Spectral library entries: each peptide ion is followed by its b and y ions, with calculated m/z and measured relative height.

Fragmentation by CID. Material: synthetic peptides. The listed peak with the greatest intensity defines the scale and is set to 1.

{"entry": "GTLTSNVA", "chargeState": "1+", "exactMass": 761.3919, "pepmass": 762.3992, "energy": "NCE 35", "productMz": [373.21,390.20,460.24,491.25,574.28,604.33,673.35], "ab": [0.02,0.03,0.02,0.05,0.08,0.04,1.00], "ann": ["b(4)","y(4)","b(5)","y(5)","b(6)","y(6)","b(7)"]}

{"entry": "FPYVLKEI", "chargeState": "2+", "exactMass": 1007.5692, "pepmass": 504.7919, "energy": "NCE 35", "productMz": [245.13,261.14,374.72,382.73,389.24,408.19,431.26,439.24,601.39,620.34,748.44,764.46,861.51,877.48], "ab": [0.17,0.08,0.04,0.14,0.14,0.13,1.00,0.12,0.21,0.09,0.10,0.54,0.08,0.05], "ann": ["b(2)","y(2)","b(6) 2+","y(6) 2+","y(3)","b(3)","y(7) 2+","b(7) 2+","y(5)","b(5)","b(6)","y(6)","y(7)","b(7)"]}

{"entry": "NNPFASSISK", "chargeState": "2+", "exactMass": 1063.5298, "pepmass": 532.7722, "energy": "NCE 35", "productMz": [229.09,234.14,326.15,418.73,434.26,473.21,475.75,521.29,544.25,592.33,631.28,739.40,836.45], "ab": [0.25,0.03,0.01,0.25,0.04,0.01,0.07,0.09,0.02,0.06,0.02,0.04,1.00], "ann": ["b(2)","y(2)","b(3)","y(8) 2+","y(4)","b(4)","y(9) 2+","y(5)","b(5)","y(6)","b(6)","y(7)","y(8)"]}

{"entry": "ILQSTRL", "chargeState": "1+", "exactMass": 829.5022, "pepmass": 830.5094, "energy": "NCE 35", "productMz": [355.23,389.25,442.27,476.28,543.31,604.34,699.41,717.43], "ab": [0.04,0.02,0.01,0.02,0.01,0.01,0.18,1.00], "ann": ["b(3)","y(3)","b(4)","y(4)","b(5)","y(5)","b(6)","y(6)"]}

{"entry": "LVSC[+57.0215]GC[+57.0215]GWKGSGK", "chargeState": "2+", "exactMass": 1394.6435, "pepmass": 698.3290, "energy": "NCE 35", "productMz": [213.16,291.17,300.19,348.19,468.72,476.28,548.74,592.25,625.28,641.79,662.36,677.27,719.38,734.30,879.41,920.38,936.44,1048.47,1096.47,1105.49,1183.50,1192.52,1249.55], "ab": [0.03,0.01,0.01,0.10,0.02,0.07,0.12,1.00,0.03,0.15,0.05,0.03,0.09,0.01,0.05,0.04,0.18,0.03,0.06,0.02,0.25,0.04,0.02], "ann": ["b(2)","y(3)","b(3)","y(4)","y(9) 2+","y(5)","y(10) 2+","y(11) 2+","b(12) 2+","y(12) 2+","y(6)","b(6)","y(7)","b(7)","y(8)","b(8)","y(9)","b(9)","y(10)","b(10)","y(11)","b(11)","b(12)"]}

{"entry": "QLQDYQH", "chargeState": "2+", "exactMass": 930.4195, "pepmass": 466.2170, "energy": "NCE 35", "productMz": [242.15,284.14,345.65,447.20,562.23,690.28], "ab": [0.08,0.17,0.33,0.42,1.00,0.25], "ann": ["b(2)","y(2)","y(5) 2+","y(3)","y(4)","y(5)"]}

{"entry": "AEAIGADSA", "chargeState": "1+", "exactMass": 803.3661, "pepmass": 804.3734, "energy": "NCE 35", "productMz": [272.12,363.15,385.21,420.17,442.23,513.27,533.26,604.29,628.29,715.33], "ab": [0.12,0.02,0.15,0.29,0.09,0.39,0.55,0.53,0.53,1.00], "ann": ["b(3)","y(4)","b(4)","y(5)","b(5)","b(6)","y(6)","y(7)","b(7)","b(8)"]}

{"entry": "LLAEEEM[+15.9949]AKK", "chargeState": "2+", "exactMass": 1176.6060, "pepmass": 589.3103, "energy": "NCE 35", "productMz": [227.18,275.21,298.21,346.24,376.19,427.26,440.71,476.23,493.28,516.26,532.77,556.30,622.32,685.34,751.37,832.38,880.41,903.41,951.45,1031.51], "ab": [0.19,0.02,0.05,0.03,0.02,0.03,0.02,0.83,0.07,0.02,0.36,0.10,0.14,0.03,0.22,1.00,0.24,0.14,0.68,0.12], "ann": ["b(2)","y(2)","b(3)","y(3)","y(6) 2+","b(4)","y(7) 2+","y(8) 2+","y(4)","b(9) 2+","y(9) 2+","b(5)","y(5)","b(6)","y(6)","b(7)","y(7)","b(8)","y(8)","b(9)"]}

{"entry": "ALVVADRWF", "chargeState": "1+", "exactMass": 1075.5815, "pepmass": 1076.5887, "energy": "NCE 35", "productMz": [383.27,454.30,508.27,569.33,623.29,694.33,725.43,793.40,892.47,911.51,1005.55], "ab": [0.05,0.04,0.95,0.03,0.05,0.06,1.00,0.07,0.08,0.40,0.02], "ann": ["b(4)","b(5)","y(3)","b(6)","y(4)","y(5)","b(7)","y(6)","y(7)","b(8)","y(8)"]}

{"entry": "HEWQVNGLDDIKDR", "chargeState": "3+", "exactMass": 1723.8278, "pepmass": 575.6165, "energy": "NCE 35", "productMz": [175.12,266.17,267.11,290.15,291.13,323.68,340.66,381.19,397.68,418.24,426.19,437.74,453.19,466.25,482.74,523.27,531.32,540.25,581.25,636.83,646.35,680.32,729.87,761.38,775.87,794.36,851.38,874.46,931.48,964.46,1045.53,1079.49,1144.60,1194.52,1307.60], "ab": [0.07,0.17,0.25,0.08,0.03,0.10,0.03,0.08,0.01,0.23,0.24,0.06,0.07,0.10,0.02,0.18,0.15,0.01,0.13,0.08,0.18,0.20,1.00,0.49,0.27,0.52,0.20,0.05,0.13,0.04,0.12,0.04,0.06,0.07,0.01], "ann": ["y(1)","y(4) 2+","b(2)","y(2)","b(4) 2+","y(5) 2+","b(5) 2+","y(6) 2+","b(6) 2+","y(3)","b(7) 2+","y(7) 2+","b(3)","y(8) 2+","b(8) 2+","y(9) 2+","y(4)","b(9) 2+","b(4)","y(11) 2+","y(5)","b(5)","y(12) 2+","y(6)","b(13) 2+","b(6)","b(7)","y(7)","y(8)","b(8)","y(9)","b(9)","y(10)","b(10)","b(11)"]}

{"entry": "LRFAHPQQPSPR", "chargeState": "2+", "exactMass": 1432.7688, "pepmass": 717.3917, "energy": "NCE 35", "productMz": [270.19,272.17,356.69,405.22,417.26,425.74,456.26,473.75,488.30,489.77,509.26,538.29,581.81,582.80,584.32,625.36,630.34,660.85,722.41,809.43,850.47,946.49,978.53,1017.52,1162.61,1164.59,1259.66], "ab": [0.08,0.05,0.03,0.01,0.03,0.02,0.18,0.04,0.08,0.05,0.02,0.03,0.10,0.05,0.07,0.52,0.02,0.12,0.01,1.00,0.12,0.21,0.27,0.13,0.04,0.36,0.03], "ann": ["b(2)","y(2)","y(6) 2+","y(7) 2+","b(3)","b(7) 2+","y(4)","y(8) 2+","b(4)","b(8) 2+","y(9) 2+","b(9) 2+","b(10) 2+","y(10) 2+","y(5)","b(5)","b(11) 2+","y(11) 2+","b(6)","y(7)","b(7)","y(8)","b(8)","y(9)","b(10)","y(10)","b(11)"]}

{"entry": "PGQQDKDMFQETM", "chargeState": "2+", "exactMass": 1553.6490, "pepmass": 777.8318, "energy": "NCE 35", "productMz": [251.11,283.14,380.15,385.18,411.20,450.70,508.21,515.22,524.23,526.23,572.74,588.26,636.77,652.78,654.32,655.28,700.79,703.31,729.31,769.35,786.32,900.39,901.34,1029.44,1047.46,1144.46,1175.52,1272.52,1304.56,1457.60], "ab": [0.07,0.09,0.04,0.04,0.16,0.03,0.14,0.04,0.03,0.44,0.02,0.16,0.05,0.46,0.30,0.21,0.08,1.00,0.14,0.37,0.07,0.36,0.19,0.33,0.62,0.11,0.55,0.05,0.16,0.02], "ann": ["y(2)","b(3)","y(3)","b(7) 2+","b(4)","b(8) 2+","y(4)","y(8) 2+","b(9) 2+","b(5)","y(9) 2+","b(10) 2+","y(10) 2+","b(11) 2+","b(6)","y(5)","y(11) 2+","b(12) 2+","y(12) 2+","b(7)","y(6)","b(8)","y(7)","y(8)","b(9)","y(9)","b(10)","y(10)","b(11)","y(12)"]}

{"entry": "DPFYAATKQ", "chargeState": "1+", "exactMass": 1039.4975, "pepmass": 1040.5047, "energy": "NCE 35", "productMz": [360.16,376.22,447.26,518.29,523.22,594.26,665.29,681.36,766.34,828.43,894.44,925.48], "ab": [0.02,0.02,0.02,0.04,0.04,0.13,0.21,0.05,0.46,0.05,0.12,1.00], "ann": ["b(3)","y(3)","y(4)","y(5)","b(4)","b(5)","b(6)","y(6)","b(7)","y(7)","b(8)","y(8)"]}